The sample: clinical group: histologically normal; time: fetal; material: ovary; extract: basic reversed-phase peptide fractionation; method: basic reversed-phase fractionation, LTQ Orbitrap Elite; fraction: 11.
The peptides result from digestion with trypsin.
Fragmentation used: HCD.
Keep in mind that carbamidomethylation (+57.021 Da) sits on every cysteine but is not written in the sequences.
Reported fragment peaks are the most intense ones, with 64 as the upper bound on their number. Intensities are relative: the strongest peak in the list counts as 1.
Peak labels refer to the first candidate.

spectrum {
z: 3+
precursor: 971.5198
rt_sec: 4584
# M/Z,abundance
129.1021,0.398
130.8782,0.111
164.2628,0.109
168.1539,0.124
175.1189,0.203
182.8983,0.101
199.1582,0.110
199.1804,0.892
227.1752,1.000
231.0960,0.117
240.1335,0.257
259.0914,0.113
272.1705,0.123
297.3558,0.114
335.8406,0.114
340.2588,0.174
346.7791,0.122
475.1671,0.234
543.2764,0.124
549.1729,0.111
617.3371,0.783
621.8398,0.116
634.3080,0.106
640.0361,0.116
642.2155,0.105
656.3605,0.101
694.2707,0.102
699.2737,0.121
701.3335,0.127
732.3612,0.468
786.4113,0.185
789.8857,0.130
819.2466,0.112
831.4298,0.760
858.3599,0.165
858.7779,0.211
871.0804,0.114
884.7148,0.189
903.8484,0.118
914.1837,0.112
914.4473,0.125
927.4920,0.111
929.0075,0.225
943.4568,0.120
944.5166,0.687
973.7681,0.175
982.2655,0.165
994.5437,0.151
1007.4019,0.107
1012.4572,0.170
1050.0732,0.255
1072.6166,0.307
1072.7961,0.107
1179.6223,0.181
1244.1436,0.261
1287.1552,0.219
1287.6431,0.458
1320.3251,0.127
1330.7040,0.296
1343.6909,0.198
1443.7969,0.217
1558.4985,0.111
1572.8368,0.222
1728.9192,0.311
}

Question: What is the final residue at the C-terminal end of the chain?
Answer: Arginine [R].

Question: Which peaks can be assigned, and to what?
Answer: 175.1189 = y_1 +R; 617.3371 = y_5; 732.3612 = y_6 +D; 831.4298 = y_7 +V; 944.5166 = y_8 +I; 1072.6166 = y_9 +K; 1330.7040 = y_11 +EE; 1443.7969 = y_12 +I; 1572.8368 = y_13 +E; 1728.9192 = y_15 +GV; 929.0075 = y_16++ +K; 1050.0732 = y_18++ +IE; 1287.1552 = y_22++; 1343.6909 = y_23++ +L; 227.1752 = b_2 +LL; 340.2588 = b_3 +L; 927.4920 = b_8; 199.1804 = a_2; 231.0960 = EE-CO internal; 259.0914 = EE internal; 475.1671 = SEEE internal

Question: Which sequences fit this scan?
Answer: LLLSEEEIEKGVEIEEKIVDNLQSR, probability 99%

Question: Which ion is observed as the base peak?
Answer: It is b_2 at m/z 227.1752: the first 2 residues (LL), charge 1+.

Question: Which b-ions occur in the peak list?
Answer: b2, b3 and b8.